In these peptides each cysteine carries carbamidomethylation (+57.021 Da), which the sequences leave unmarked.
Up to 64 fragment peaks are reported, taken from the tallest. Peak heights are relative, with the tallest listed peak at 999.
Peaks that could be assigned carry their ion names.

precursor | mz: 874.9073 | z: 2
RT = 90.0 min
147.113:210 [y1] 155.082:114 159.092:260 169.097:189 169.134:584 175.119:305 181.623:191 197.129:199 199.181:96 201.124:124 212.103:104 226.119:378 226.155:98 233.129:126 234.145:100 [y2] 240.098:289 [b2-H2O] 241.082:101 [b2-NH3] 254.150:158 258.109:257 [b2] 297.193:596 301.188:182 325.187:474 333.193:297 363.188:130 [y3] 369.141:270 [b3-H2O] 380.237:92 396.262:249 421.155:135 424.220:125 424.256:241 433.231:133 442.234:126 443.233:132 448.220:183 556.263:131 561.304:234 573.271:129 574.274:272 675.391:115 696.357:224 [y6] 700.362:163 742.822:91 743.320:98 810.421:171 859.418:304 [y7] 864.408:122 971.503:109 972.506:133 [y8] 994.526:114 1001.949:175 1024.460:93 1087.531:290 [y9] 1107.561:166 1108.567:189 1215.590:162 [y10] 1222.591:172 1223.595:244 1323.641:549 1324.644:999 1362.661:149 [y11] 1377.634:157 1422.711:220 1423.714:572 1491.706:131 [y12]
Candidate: EQEFQDIYSFVESK [confident, 99%]
Elemental formula: C79H113N17O28
Calculated mass: 1747.7941 Da
Error: +3.4 ppm
Matched intensity: 20%
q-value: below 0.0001
Measured neutral mass: 1747.800 Da
Residues whose order the peaks leave open: E1-Q2, S9-V11
Probable co-eluting peptide: AGPVVTDNGNFILDWK (2+), giving 226.12 [b3] | 325.19 [b4] | 333.19 [y2] | 424.26 [b5] | 448.22 [y3] | 561.30 [y4]

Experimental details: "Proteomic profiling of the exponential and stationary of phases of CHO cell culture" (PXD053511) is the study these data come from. The material is from Cricetulus griseus. A non-antibody-producing CHO-K1GS cell line was grown in shake flasks to compare the proteome of exponential and stationary growth phases. Cells were harvested at 96 h (exponential, n = 4 flasks) and at 168 h (stationary, n = 4 flasks) after seeding. The digesting enzyme was trypsin. Data were collected with HCD fragmentation on Orbitrap Eclipse.